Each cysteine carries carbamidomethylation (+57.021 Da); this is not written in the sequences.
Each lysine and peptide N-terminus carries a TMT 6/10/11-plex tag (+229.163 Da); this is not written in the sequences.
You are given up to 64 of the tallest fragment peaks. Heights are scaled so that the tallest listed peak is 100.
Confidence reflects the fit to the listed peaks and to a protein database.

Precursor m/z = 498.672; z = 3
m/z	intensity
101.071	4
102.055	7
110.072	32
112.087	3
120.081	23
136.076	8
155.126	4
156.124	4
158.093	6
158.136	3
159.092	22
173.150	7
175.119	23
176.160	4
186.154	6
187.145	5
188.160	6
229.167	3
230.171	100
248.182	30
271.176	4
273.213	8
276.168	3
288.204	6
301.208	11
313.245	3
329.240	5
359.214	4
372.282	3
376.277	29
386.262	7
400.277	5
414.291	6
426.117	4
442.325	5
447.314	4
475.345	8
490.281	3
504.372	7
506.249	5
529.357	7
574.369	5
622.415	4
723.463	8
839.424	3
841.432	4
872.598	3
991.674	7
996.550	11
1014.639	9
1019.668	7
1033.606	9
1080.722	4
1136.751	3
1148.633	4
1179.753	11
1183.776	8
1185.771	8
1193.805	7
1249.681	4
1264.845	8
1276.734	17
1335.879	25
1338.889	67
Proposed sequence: ALKTFVK
Probability: 99%
Chemical formula: C63[13C]12H127N12[15N]3O15
Calculated mass: 1492.9950 Da
Intensity explained: 33%
Bonds covered: 6 of 6
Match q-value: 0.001
Protein: DNA replication licensing factor MCM6 (MCM6, Q14566)
Protein's organism: Homo sapiens
Order taken from the database: none
What each peak is: 230.171 whole tag | 376.277 y1 | 120.081 immonium F | 301.208 b1 | 273.213 a1 | 723.463 y4 | 475.345 y2 | 1019.668 b5 | 991.674 a5 | 1193.805 y6 | 414.291 b2 | 622.415 y3 | 1080.722 y5 | 872.598 b4

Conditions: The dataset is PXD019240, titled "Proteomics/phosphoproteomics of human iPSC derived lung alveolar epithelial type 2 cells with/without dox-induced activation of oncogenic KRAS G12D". Source species: Homo sapiens. Human iPSC-derived alveolar epithelial type 2 cells (iAEC2s) engineered with a doxycycline-inducible oncogenic KRAS G12D cassette were used to model the earliest events of lung adenocarcinoma initiation. Dox-exposed and vehicle-exposed cells were compared by TMT-labelled deep proteomics and phosphoproteomics; all eight samples were pooled in one TMT set, so every run holds both conditions. Sample details: strain: iPSC line with NKX2-1 GFP and SFTPC tdTomato reporters; material: iPSC-derived alveolar epithelial type 2 cells; genotype: doxycycline-inducible KRAS G12D in AAVS1; extract: whole proteome; tmt mix: doxycycline vs vehicle. Protease: trypsin. Tandem mass spectra were obtained on Q Exactive HF-X. The software merged each recognised isotope cluster into one peak at charge 1.